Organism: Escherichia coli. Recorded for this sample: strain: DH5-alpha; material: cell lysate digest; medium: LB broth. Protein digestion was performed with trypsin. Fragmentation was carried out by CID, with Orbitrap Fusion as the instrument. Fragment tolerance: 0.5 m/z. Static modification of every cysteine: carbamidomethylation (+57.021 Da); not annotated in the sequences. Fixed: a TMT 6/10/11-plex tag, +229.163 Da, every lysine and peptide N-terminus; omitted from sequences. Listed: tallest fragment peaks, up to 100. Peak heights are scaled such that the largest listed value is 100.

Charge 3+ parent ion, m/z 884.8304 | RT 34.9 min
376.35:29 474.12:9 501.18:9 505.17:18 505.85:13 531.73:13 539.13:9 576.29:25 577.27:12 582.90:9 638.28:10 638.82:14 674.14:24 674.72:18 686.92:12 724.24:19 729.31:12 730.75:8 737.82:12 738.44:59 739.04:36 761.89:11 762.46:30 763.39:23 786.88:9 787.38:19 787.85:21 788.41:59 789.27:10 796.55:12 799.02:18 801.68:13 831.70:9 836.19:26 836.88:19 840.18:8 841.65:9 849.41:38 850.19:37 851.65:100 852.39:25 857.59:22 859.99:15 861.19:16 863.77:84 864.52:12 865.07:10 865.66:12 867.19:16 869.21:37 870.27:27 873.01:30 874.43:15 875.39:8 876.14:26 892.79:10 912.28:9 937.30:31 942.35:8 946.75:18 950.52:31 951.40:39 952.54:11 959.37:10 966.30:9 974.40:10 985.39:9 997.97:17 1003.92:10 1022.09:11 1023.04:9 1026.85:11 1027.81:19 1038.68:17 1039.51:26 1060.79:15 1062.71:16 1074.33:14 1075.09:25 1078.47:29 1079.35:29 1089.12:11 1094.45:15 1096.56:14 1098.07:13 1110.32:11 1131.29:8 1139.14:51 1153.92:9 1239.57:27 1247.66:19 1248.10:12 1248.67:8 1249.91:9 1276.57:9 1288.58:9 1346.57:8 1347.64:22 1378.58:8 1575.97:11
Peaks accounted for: y1 376.35, y2 505.17, y3 576.29, y3 isotope 577.27, b8++ 674.14, b9++ 737.82, y5 762.46, y6 849.41, b11++ 851.65, b4 946.75, y7 950.52, b15++ 1038.68, b16++ 1074.33, y8 1078.47
Proposed peptides:
1) KLMDDTIAQVQTSGEAEK via the M+1 peak, 0.50
2) KLMDDTIAQ[+0.9840]VQTSGEAEK, 0.10
3) another sequence or form, 0.40
Observed mass: 2651.469 Da (M+1 peak)